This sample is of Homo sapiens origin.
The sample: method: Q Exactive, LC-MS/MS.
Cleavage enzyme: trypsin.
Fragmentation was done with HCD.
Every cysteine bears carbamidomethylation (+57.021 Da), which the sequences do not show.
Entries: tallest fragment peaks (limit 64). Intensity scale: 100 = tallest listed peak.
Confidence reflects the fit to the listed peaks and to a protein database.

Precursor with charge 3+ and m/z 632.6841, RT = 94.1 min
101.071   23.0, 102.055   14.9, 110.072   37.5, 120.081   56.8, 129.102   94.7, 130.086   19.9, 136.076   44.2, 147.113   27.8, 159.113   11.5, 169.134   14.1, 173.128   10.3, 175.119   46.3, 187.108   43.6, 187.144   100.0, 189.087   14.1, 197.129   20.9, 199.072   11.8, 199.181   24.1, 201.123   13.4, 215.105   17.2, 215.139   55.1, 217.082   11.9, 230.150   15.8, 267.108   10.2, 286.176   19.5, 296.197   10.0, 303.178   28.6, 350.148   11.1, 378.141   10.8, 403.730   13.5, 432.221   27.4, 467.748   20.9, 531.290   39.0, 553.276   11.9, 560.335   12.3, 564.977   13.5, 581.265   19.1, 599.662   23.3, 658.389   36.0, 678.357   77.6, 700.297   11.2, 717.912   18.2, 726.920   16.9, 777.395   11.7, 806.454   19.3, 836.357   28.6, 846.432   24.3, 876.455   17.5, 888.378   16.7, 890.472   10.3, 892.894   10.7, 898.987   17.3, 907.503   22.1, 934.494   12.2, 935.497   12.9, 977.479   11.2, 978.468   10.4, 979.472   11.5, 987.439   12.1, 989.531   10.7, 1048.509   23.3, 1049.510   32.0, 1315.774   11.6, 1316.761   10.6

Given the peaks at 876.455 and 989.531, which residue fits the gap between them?
Measured gap 113.076 versus residue mass 113.084: a match to leucine or isoleucine (L/I).

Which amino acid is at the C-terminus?
Arginine (R).

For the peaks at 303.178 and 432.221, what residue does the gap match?
gap=129.043; residue=glutamate (E); residue mass=129.043

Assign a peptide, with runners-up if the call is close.
1) VSQEHPVVLTKFVEGAR | high

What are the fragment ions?
101.07 is imm. Q, 102.06 is imm. E, 110.07 is imm. H, 120.08 is imm. F, 159.11 is a2, 169.13 is internal PV-CO, 175.12 is y1, 187.11 is b2, 187.14 is internal LT-CO, 197.13 is internal PV, 215.14 is internal LT, 230.15 is internal TK, 267.11 is internal EH, 296.20 is internal PVV, 303.18 is y3, 403.73 is y7++, 432.22 is y4, 531.29 is y5, 553.28 is a5, 560.34 is y10++, 581.27 is b5, 599.66 is y16+++, 658.39 is y12++, 678.36 is y6, 717.91 is y13-H2O++, 726.92 is y13++, 777.40 is b7, 806.45 is y7, 876.46 is b8, 890.47 is y8-NH3, 898.99 is y16++, 907.50 is y8, 989.53 is b9, 1315.77 is y12